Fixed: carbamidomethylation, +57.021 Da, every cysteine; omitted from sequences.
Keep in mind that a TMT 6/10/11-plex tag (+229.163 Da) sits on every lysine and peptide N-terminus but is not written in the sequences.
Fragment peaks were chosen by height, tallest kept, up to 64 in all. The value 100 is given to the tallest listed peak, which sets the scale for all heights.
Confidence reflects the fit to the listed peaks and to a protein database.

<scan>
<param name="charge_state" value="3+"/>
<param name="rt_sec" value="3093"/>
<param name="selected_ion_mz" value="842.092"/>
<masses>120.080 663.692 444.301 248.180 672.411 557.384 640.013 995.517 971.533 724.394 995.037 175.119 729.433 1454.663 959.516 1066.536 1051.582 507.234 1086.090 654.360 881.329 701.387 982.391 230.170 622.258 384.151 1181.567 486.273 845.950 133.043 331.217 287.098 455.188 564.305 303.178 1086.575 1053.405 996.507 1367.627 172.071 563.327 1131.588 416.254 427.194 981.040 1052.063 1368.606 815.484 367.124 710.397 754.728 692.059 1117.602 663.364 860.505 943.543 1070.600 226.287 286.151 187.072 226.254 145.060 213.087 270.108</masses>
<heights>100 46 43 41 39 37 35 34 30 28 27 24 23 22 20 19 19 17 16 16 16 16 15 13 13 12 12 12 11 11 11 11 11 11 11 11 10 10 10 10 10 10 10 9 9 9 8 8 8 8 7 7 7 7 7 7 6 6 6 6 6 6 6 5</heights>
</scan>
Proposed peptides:
#1 TIIDGNQVSGEDAGNNFFLQR	99%
Cleavages seen: 14 of 20
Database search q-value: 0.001
Protein: NEDD8-activating enzyme E1 regulatory subunit (NAE1, Q13564)
Organism: Homo sapiens
Specificity: one end was not made by the enzyme
Order taken from the database: N6-Q7, G10-E11, A13-N16, F18-L19
Peak labels:
120.080 imm F
145.060 internal SG
172.071 internal GN
175.119 y1
187.072 internal GE
230.170 tag ion
286.151 y2-NH3
287.098 internal DGN
303.178 y2
331.217 b1
444.301 b2
557.384 b3
563.327 y4
672.411 b4
710.397 y5
729.433 b5
943.543 a7
971.533 b7
1066.536 y9
1070.600 b8
1181.567 y10
1367.627 y12
1454.663 y13

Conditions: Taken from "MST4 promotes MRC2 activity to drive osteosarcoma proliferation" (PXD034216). Origin (species): Homo sapiens. Conditions of this sample: strain: SaOS-2; material: osteosarcoma cells; tmt mix: MST4 overexpression and empty vector control, three replicates each. Digestion enzyme: trypsin. MS2 spectra: HCD, acquired on Orbitrap Fusion.